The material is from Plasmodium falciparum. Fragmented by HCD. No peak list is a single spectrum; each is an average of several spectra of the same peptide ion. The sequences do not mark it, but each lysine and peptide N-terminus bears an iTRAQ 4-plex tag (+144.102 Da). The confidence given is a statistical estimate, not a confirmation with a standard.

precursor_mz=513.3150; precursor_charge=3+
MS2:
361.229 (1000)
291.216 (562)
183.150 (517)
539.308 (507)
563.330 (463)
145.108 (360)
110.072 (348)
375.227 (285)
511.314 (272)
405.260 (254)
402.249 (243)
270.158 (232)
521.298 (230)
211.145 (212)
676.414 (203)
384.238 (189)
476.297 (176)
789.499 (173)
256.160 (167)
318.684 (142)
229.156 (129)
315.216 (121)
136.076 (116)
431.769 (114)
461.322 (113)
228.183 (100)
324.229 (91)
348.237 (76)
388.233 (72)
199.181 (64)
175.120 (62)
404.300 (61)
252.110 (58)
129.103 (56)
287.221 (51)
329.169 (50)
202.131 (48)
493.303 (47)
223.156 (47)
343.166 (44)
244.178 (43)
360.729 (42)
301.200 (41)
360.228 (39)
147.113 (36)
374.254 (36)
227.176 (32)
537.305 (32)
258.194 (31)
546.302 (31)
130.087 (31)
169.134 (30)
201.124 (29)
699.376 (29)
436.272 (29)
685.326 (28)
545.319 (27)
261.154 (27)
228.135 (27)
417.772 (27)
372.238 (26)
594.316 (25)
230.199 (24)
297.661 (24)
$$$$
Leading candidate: GLSHPILISANK
Confidence in the match: confident, 99%
Matched intensity: 69%
Cleavages seen: 11 of 11
Order taken from the database: none
Fragment matches:
110.072 immonium H
145.108 intact tag
183.150 internal-PI-CO
199.181 internal-IL-CO
201.124 internal-LS
202.131 b1
211.145 internal-PI
227.176 internal-IL
261.154 b4-H2O 2+
270.158 b4 2+
287.221 a2
291.216 y1
315.216 b2
318.684 b5 2+
324.229 internal-PIL
374.254 a3
375.227 b6 2+
384.238 b3-H2O
388.233 y2-NH3
402.249 b3
405.260 y2
431.769 b7 2+
476.297 y3
511.314 a4
521.298 b4-H2O
539.308 b4
545.319 y4-H2O
546.302 y4-NH3
563.330 y4
676.414 y5
789.499 y6